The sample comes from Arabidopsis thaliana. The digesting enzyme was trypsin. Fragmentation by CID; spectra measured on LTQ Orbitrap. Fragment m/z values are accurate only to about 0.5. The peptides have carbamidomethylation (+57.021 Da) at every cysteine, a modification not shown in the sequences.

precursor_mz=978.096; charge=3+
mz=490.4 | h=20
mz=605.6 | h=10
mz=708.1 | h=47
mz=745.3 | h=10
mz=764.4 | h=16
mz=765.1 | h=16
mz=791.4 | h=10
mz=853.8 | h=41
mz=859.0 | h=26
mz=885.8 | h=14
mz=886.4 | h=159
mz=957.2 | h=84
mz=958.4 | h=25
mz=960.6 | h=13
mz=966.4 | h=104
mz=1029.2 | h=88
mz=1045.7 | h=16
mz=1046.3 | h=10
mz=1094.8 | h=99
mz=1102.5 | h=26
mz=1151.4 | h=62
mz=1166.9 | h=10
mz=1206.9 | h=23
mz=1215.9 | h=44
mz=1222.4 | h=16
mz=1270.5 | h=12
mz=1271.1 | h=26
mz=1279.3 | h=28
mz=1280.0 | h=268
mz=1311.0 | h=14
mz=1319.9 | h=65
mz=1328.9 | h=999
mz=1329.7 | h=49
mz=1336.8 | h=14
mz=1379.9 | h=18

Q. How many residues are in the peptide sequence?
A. 24 residues long.

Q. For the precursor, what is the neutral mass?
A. (m/z − 1.00728) × 3 = 2931.266 Da.

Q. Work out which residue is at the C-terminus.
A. Arginine, i.e. R.

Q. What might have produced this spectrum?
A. {"M[+15.9949]EPEELMLSTEVIGQRDS[+79.9663]WDLSDR": 0.90}

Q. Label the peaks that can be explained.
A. 490.4 [y4] | 708.1 [y11^2+] | 886.4 [y22^3+] | 958.4 [y7] | 1029.2 [y17^2+] | 1094.8 [y18^2+] | 1102.5 [y19-H3PO4^2+] | 1151.4 [y19^2+] | 1215.9 [y20^2+] | 1271.1 [y21-H2O^2+] | 1280.0 [y21^2+ or y22-H3PO4^2+] | 1328.9 [y22^2+]

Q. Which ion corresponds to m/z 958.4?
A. Peak m/z 958.4 -> y7: the last 7 residues (SWDLSDR), charge 1+.

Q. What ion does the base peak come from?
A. Ion: y22^2+. m/z: 1328.9. Corresponds to the last 22 residues (PEELMLSTEVIGQRDSWDLSDR), charge 2+.